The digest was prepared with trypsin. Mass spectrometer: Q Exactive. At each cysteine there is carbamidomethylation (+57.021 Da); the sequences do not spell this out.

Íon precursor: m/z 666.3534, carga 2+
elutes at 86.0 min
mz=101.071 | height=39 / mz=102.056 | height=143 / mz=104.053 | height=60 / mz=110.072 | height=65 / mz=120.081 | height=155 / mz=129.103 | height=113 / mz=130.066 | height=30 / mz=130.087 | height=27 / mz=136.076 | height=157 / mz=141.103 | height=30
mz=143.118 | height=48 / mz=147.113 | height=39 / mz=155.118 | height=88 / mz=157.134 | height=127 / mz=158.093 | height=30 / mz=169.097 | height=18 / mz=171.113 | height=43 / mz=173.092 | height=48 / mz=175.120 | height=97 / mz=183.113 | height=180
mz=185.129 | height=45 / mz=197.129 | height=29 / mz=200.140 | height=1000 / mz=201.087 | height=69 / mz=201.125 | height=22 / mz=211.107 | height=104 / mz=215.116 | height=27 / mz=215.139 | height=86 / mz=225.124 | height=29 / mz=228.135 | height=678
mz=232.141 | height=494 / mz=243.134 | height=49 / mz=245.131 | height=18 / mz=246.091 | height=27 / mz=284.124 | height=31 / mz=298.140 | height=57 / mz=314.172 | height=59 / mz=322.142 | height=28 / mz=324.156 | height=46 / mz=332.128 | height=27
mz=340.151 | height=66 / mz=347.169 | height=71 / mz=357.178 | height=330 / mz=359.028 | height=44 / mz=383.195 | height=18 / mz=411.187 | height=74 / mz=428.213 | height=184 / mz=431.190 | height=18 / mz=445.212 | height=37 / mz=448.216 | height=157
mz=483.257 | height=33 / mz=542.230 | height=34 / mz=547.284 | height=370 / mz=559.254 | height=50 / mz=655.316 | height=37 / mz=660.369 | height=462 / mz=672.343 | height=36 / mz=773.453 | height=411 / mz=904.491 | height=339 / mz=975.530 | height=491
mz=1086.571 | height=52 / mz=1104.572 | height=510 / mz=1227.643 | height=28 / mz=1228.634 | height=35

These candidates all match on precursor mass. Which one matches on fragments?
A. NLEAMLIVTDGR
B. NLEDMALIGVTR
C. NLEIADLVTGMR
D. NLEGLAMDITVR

The peptide is NLEAMLIVTDGR (A). Matches among the b and y ions: 15 for A, 5 for B, 5 for C and 5 for D.

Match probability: 99%
Peak assignments:
- a_2, 200.140
- b_2, 228.135
- y_10, 1104.572
- y_2, 232.141
- y_9, 975.530
- y_6, 660.369
- y_7, 773.453
- y_5, 547.284
- y_8, 904.491
- b_3, 357.178
- b_4, 428.213
- int(VT-H2O), 183.113
- y_4, 448.216
- E immonium, 102.056
- b_2-NH3, 211.107
- y_1, 175.120
- int(LE-CO), 215.139
- b_4-NH3, 411.187
- y_3, 347.169
- int(EA), 201.087
- b_3-NH3, 340.151
- M immonium, 104.053
- int(LEA), 314.172
- y_10-H2O, 1086.571
- b_5, 559.254
- int(LE), 243.134
- int(EA-CO), 173.092
- int(LEAM), 445.212
- b_6-NH3, 655.316
- b_6, 672.343
- b_5-NH3, 542.230
- y_1-NH3, 158.093
- int(LE-H2O), 225.124
- int(EAM), 332.128
- y_2-NH3, 215.116
- int(VT), 201.125
- int(ML), 245.131
- y_4-NH3, 431.190